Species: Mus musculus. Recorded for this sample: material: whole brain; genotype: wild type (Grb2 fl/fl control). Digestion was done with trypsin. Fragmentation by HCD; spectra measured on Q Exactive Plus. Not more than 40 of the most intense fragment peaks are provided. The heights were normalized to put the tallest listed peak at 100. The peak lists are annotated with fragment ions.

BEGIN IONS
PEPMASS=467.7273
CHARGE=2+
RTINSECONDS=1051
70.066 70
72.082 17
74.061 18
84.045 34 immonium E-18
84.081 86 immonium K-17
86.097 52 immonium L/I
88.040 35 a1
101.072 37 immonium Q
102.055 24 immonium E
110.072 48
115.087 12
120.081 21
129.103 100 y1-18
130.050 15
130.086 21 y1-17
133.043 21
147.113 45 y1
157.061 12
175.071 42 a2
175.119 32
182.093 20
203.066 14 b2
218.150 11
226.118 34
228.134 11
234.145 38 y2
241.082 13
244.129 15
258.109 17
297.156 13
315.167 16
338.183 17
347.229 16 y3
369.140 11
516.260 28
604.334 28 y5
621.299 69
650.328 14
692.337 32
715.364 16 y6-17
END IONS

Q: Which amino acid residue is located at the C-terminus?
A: Lysine (K).

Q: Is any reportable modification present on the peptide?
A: No modifications to list.

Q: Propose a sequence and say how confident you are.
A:
#1 DSQEQLSK (0.99)

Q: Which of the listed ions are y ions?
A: y1, y2, y3 and y5.